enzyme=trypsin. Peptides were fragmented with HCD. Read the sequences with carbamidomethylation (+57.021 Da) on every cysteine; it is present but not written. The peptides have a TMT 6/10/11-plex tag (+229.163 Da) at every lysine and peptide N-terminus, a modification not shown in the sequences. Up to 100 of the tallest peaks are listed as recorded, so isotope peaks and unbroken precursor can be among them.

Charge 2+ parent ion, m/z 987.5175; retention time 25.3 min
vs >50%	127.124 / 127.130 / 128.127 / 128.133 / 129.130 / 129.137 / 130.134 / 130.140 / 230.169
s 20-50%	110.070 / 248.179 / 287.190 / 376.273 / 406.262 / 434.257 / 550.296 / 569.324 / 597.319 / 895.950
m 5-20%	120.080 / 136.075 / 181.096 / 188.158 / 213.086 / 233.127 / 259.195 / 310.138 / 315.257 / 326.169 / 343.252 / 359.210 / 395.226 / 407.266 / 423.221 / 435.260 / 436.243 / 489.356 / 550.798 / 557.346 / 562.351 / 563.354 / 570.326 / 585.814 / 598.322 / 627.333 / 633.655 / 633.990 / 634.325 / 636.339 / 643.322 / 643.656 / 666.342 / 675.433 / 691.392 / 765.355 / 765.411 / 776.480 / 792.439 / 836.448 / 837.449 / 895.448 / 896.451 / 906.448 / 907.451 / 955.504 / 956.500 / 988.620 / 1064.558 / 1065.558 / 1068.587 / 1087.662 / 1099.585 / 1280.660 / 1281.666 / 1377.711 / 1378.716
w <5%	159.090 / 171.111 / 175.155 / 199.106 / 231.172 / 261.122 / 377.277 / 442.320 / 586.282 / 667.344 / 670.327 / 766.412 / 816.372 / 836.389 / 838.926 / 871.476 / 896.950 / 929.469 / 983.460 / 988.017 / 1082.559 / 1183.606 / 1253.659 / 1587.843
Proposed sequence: GFYPPDIYTEWK (99%)
Modifications: only the fixed ones
Molecular formula: C91[13C]8H138N16[15N]2O24
Cleavages seen: 11 of 11
Precursor neutral mass: 1973.020 Da
Residues the ladder does not order: none
Identified fragments:
y1	376.273
y2	562.351
y3	691.392
y4	792.439
y5	955.504
y6	1068.587
y7	1183.606
y8	1280.660
y9	1377.711
b1	287.190
b2	434.257
b3	597.319
b6	906.448
a1	259.195
a2	406.262
a3	569.324
PPD internal	310.138
PDI internal	326.169
PPDI internal	423.221
PPDIY internal	586.282
immonium F	120.080
immonium Y	136.075
immonium W	159.090
cleaved tag	230.169
reporter ion	127.124
reporter ion	127.130
reporter ion	128.127
reporter ion	128.133
reporter ion	129.130
reporter ion	129.137
reporter ion	130.134
reporter ion	130.140
cleaved tag isotope	231.172
y1 isotope	377.277
a2 isotope	407.266
b2 isotope	435.260
y2 isotope	563.354
a3 isotope	570.326
b3 isotope	598.322
b6 isotope	907.451
y5 isotope	956.500
y8 isotope	1281.666
y9 isotope	1378.716
Another precursor seems to contribute: RGDEIALDATISGSPYPTITWIK, charge 3, m/z 988.21; its peaks: y2 489.356, y3 675.433, y4 776.480, b6 871.476, y7 1087.662, b8 1099.585